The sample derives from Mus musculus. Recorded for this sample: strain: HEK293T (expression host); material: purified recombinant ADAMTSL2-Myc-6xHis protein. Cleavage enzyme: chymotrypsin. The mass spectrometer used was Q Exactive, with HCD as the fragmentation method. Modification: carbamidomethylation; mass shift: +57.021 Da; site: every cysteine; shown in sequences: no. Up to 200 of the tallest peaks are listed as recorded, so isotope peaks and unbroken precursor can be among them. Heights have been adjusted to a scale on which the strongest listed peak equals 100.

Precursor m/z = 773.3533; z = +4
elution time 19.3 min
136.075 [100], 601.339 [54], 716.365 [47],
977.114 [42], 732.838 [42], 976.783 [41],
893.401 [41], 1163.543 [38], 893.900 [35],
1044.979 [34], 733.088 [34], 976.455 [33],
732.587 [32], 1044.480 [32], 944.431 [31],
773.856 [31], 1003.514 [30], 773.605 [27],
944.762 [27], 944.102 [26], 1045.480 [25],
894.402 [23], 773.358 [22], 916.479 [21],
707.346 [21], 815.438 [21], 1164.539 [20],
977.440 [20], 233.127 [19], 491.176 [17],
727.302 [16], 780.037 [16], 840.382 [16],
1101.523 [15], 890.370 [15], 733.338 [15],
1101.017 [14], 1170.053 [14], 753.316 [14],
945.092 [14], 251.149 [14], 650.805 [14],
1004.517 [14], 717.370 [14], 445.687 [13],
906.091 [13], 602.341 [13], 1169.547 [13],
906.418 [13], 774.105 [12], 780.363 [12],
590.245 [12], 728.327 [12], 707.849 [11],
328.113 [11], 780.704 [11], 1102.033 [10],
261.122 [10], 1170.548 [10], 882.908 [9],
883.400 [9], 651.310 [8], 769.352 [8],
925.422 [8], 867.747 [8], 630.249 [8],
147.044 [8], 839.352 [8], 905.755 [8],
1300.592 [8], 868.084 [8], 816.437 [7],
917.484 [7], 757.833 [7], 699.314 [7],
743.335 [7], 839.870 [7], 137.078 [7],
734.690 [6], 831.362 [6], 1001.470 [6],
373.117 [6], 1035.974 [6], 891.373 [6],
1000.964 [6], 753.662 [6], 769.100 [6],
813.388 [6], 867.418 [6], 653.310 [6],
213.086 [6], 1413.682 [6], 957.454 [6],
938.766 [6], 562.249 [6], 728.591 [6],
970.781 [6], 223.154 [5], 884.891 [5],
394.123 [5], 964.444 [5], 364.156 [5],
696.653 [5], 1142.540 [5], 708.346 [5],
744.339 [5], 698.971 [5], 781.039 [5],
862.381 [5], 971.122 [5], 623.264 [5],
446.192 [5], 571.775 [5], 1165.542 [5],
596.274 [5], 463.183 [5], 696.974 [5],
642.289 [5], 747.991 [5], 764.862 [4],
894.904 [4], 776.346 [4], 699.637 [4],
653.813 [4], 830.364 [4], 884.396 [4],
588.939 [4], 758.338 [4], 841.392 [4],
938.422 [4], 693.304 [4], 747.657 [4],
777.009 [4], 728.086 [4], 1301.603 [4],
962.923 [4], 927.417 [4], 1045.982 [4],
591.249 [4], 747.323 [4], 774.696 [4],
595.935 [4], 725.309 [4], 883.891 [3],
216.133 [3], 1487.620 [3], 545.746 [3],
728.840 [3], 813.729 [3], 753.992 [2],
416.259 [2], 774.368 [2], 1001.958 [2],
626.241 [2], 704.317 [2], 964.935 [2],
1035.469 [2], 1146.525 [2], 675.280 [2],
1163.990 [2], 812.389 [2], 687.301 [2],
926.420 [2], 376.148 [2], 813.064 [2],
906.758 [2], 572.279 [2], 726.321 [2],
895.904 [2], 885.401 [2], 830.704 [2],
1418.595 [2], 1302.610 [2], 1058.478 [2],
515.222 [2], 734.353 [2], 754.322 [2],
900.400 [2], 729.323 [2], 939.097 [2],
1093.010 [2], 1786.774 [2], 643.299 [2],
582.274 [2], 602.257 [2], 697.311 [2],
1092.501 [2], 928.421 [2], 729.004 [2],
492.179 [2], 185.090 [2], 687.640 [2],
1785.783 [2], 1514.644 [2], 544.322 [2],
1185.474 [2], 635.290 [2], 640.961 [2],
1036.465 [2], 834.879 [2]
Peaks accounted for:
y3 +RQL 416.259
y4 +Q 544.322
y5 +G 601.339
y6 +D 716.365
y7 +V 815.438
y8 +T 916.479
y9 +S 1003.514
y10 +C 1163.543
y10^2 582.274
y11 +H 1300.592
y11^2 650.805
y12 +L 1413.682
y12^2 707.346
y13^2 +D 764.862
y15 +PC 1785.783
y15^2 893.401
y15^3 595.935
y16^2 +K 957.454
y17^2 +S 1000.964
y18^2 +S 1044.480
y18^3 696.653
y19^2 +I 1101.017
y19^3 734.353
y20^2 +H 1169.547
y20^3 780.037
y21^3 +V 813.064
y22^3 +Y 867.418
y23^3 +D 905.755
y24^3 +D 944.102
y25^3 +P 976.455
y25^4 732.587
b2 +YP 261.122
b3 +D 376.148
b4 +D 491.176
b6 +YV 753.316
b7 +H 890.370
b7^2 445.687
b9^2 +IS 545.746
b11^2 +SK 653.310
b14^2 +PCD 839.352
b16^2 +LH 964.444
y10-NH3 1146.525
y11-NH3^2 642.289
y15-NH3^2 884.891
y18-H2O^2 1035.469
y18-NH3^2 1035.974
y19-NH3^2 1092.501
b14-H2O^2 830.364
a2 233.127
a4 463.183
a6 725.309
precursor-NH3^4 769.100
precursor^4 773.358
internal-PD-CO 185.090
internal-PD 213.086
internal-SK 216.133
internal-HI-CO 223.154
internal-HI 251.149
internal-PDD 328.113
internal-PCD 373.117
internal-DDY 394.123
internal-DYVH 515.222
internal-PDDYV 590.245
internal-PDDYVH 727.302
Imm-Y 136.075
Imm-Y iso1 137.078
b7^2 iso1 446.192
b4 iso1 492.179
internal-PDDYV iso1 591.249
y15^3 iso1 596.274
y5 iso1 602.341
y11^2 iso1 651.310
b11^2 iso1 653.813
y12^2 iso1 707.849
y12^2 iso2 708.346
y6 iso1 717.370
y25^4 iso1 732.838
y25^4 iso2 733.088
y25^4 iso3 733.338
b6 iso1 754.322
precursor-NH3^4 iso1 769.352
precursor^4 iso1 773.605
precursor^4 iso2 773.856
precursor^4 iso3 774.105
y7 iso1 816.437
y22^3 iso1 867.747
y22^3 iso2 868.084
b7 iso1 891.373
y15^2 iso1 893.900
y15^2 iso2 894.402
y15^2 iso3 894.904
y23^3 iso1 906.091
y23^3 iso2 906.418
y23^3 iso3 906.758
y8 iso1 917.484
y24^3 iso1 944.431
y24^3 iso2 944.762
y24^3 iso3 945.092
y25^3 iso1 976.783
y25^3 iso2 977.114
y25^3 iso3 977.440
y17^2 iso1 1001.470
y9 iso1 1004.517
y18^2 iso1 1044.979
y18^2 iso2 1045.480
y18^2 iso3 1045.982
y19-NH3^2 iso1 1093.010
y19^2 iso1 1101.523
y19^2 iso2 1102.033
y10 iso1 1164.539
y10 iso2 1165.542
y20^2 iso1 1170.053
y20^2 iso2 1170.548
y11 iso1 1301.603
y11 iso2 1302.610
y15 iso1 1786.774
Possible identities:
#1 YPDDYVHISSKPCDLHCSTVDGQRQL, very high, 99%
Modifications: only the fixed ones; Molecular formula: C131H200N38O45S2; Calculated mass: 3089.3971 Da; Mass error: -4.2 ppm; Intensity explained: 81%; Bond coverage: 22 of 25; Protein: ADAMTS-like protein 2 (Adamtsl2, Q7TSK7); Location: 136-161